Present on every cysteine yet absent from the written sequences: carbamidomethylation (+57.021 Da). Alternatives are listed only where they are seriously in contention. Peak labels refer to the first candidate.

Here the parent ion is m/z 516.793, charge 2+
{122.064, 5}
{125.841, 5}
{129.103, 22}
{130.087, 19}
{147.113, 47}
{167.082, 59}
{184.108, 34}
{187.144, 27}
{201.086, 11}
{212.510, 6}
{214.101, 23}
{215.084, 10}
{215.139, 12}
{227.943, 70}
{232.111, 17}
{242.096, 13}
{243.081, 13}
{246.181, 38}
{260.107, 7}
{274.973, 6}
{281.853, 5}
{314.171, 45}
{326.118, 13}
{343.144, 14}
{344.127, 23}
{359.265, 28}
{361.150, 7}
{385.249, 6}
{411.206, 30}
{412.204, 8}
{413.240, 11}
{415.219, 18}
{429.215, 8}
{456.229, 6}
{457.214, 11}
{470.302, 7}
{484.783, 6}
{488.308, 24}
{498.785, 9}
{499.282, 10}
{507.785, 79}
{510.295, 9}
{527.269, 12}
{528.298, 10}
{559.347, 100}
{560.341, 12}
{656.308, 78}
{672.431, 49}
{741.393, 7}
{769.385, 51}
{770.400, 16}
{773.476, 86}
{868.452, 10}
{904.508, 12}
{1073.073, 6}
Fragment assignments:
147.113 → y1
246.181 → y2
359.265 → y3
488.308 → y4
559.347 → y5
672.431 → y6
773.476 → y7
904.508 → y8
260.107 → b2
361.150 → b3
129.103 → y1-H2O
130.087 → y1-NH3
470.302 → y4-H2O
242.096 → b2-H2O
243.081 → b2-NH3
343.144 → b3-H2O
344.127 → b3-NH3
456.229 → b4-H2O
457.214 → b4-NH3
527.269 → b5-H2O
656.308 → b6-H2O
769.385 → b7-H2O
868.452 → b8-H2O
232.111 → a2
507.785 → prec-H2O^2+
187.144 → internal TL-CO
201.086 → internal AE
215.139 → internal TL
314.171 → internal LAE
413.240 → internal AELV
415.219 → internal TLAE
Hits: {"QMTLAELVK": "99%"}
PTMs: none
Monoisotopic mass: 1031.5685 Da
Backbone bonds with an ion: 8 of 8
Stretches of unproven order: none

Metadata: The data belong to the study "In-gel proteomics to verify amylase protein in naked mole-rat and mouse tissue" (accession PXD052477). Species listed for the study: Mus musculus and Heterocephalus glaber. Recorded for this sample: extract: in-gel tryptic digest. Protease for the digest: trypsin. Instrument = Orbitrap Exploris 480; fragmentation = HCD.